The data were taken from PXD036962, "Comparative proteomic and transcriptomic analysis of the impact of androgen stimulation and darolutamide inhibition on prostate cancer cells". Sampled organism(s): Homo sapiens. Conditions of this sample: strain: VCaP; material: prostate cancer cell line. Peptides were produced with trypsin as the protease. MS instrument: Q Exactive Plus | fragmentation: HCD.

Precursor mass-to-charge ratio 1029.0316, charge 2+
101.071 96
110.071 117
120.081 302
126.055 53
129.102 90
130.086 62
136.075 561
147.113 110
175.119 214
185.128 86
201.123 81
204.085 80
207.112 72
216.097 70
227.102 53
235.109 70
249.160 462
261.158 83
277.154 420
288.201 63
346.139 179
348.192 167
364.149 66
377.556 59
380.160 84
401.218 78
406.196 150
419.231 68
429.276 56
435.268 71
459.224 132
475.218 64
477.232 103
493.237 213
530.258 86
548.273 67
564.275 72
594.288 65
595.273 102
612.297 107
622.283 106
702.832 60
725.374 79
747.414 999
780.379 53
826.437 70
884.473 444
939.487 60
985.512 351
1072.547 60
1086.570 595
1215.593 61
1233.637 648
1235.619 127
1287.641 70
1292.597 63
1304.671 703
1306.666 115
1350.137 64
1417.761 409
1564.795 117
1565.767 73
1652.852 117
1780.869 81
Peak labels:
175.119 → y1
288.201 → y2
435.268 → y3
747.414 → y6
884.473 → y7
985.512 → y8
1086.570 → y9
1233.637 → y10
1304.671 → y11
1417.761 → y12
826.437 → y14²⁺
277.154 → b2
406.196 → b3
1072.547 → b9
1287.641 → y11-NH3
475.218 → b4-H2O
622.283 → b5-H2O
249.160 → a2
185.128 → LA internal
207.112 → SF-CO internal
216.097 → SQ internal
235.109 → SF internal
261.158 → FL internal
346.139 → ESF-H2O internal
348.192 → SFL internal
364.149 → ESF internal
419.231 → SFLA internal
477.232 → LESF internal
101.071 → Q immonium
110.071 → H immonium
120.081 → F immonium
136.075 → Y immonium
Best candidate: YLESFLAFTTHPSQFLR
Confidence: 99%
PTMs: none
Molecular formula: C98H141N23O26
Calculated monoisotopic mass: 2056.0418 Da
Explained intensity: 74%
Observed mass: 2056.049 Da
Order not shown by the fragments: Y1-L2, S4-F5, P12-Q14